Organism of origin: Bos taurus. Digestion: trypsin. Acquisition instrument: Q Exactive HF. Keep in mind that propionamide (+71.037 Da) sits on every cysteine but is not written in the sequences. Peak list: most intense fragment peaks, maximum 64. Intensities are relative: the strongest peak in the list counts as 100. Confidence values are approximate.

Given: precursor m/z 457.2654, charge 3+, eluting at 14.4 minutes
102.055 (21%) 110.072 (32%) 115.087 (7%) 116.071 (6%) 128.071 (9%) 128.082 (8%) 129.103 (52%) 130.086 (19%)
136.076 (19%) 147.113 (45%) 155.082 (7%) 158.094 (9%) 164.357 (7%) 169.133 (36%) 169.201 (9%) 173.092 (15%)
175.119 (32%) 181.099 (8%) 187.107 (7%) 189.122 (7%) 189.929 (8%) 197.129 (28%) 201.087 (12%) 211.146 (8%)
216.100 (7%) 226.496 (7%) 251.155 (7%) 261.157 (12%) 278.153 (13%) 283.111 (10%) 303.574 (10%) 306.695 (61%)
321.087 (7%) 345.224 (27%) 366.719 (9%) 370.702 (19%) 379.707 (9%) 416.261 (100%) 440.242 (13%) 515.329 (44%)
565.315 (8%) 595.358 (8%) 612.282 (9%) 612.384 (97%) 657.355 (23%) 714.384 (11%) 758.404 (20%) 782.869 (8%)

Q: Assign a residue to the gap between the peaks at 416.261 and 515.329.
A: That is a gap of 99.068, so it matches valine (V) (residue mass 99.068).

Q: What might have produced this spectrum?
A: KKAEEATPVAAVR (prob. 99%)

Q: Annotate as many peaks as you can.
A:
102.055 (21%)[imm(E)] 110.072 (32%)[unassigned] 115.087 (7%)[unassigned] 116.071 (6%)[unassigned] 128.071 (9%)[unassigned] 128.082 (8%)[unassigned] 129.103 (52%)[b2^2] 130.086 (19%)[unassigned]
136.076 (19%)[unassigned] 147.113 (45%)[unassigned] 155.082 (7%)[int AT-18] 158.094 (9%)[y1-17] 164.357 (7%)[unassigned] 169.133 (36%)[int PV-28] 169.201 (9%)[unassigned] 173.092 (15%)[int AT]
175.119 (32%)[y1] 181.099 (8%)[unassigned] 187.107 (7%)[unassigned] 189.122 (7%)[unassigned] 189.929 (8%)[unassigned] 197.129 (28%)[int PV] 201.087 (12%)[int AE] 211.146 (8%)[unassigned]
216.100 (7%)[unassigned] 226.496 (7%)[unassigned] 251.155 (7%)[unassigned] 261.157 (12%)[unassigned] 278.153 (13%)[unassigned] 283.111 (10%)[unassigned] 303.574 (10%)[unassigned] 306.695 (61%)[y6^2]
321.087 (7%)[unassigned] 345.224 (27%)[y3] 366.719 (9%)[unassigned] 370.702 (19%)[b7-18^2] 379.707 (9%)[b7^2] 416.261 (100%)[y4] 440.242 (13%)[unassigned] 515.329 (44%)[y5]
565.315 (8%)[unassigned] 595.358 (8%)[y6-17] 612.282 (9%)[unassigned] 612.384 (97%)[y6] 657.355 (23%)[b6] 714.384 (11%)[unassigned] 758.404 (20%)[b7] 782.869 (8%)[unassigned]